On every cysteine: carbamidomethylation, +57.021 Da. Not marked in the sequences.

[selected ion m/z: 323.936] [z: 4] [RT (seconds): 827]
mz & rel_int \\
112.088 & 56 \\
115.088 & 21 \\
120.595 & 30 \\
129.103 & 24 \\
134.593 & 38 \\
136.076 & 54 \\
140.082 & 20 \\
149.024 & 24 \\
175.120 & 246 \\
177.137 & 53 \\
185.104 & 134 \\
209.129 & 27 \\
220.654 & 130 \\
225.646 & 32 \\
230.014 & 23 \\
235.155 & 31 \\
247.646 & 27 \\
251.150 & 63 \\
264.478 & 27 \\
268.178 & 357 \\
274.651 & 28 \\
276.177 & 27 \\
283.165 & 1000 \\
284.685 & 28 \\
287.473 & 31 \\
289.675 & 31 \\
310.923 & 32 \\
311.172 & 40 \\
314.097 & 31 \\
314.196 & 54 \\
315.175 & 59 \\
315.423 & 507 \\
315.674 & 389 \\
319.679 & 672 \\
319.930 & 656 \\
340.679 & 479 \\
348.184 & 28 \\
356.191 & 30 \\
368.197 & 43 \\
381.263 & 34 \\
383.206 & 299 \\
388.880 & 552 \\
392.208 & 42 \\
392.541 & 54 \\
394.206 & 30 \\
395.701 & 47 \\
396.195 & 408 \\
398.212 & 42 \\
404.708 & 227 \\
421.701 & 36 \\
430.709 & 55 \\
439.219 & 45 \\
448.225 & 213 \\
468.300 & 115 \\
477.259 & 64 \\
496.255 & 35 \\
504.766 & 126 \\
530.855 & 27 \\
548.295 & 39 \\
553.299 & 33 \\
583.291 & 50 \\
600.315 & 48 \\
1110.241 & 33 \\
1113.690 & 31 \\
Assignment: KRLSQDAYRR [0.99]
Measured neutral mass: 1291.715 Da
Fragment annotation: immonium R-NH3 = 112.088 | b2-NH3^2 = 134.593 | immonium Y = 136.076 | y1 = 175.120 | y3^2 = 247.646 | b2-NH3 = 268.178 | y4-NH3^2 = 274.651 | y4^2 = 283.165 | y2-NH3 = 314.196 | precursor-NH3^4 = 319.679 | precursor-NH3^4 13C = 319.930 | y5^2 = 340.679 | b6-NH3^2 = 356.191 | b3-NH3 = 381.263 | y9^3 = 388.880 | y6-H2O^2 = 395.701 | y6-NH3^2 = 396.195 | y6^2 = 404.708 | y7-H2O^2 = 439.219 | y7^2 = 448.225 | y3-NH3 = 477.259 | y8-NH3^2 = 496.255 | y8^2 = 504.766 | y4-NH3 = 548.295

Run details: Species of origin: Homo sapiens. The protease used was trypsin. Fragmentation was done with HCD.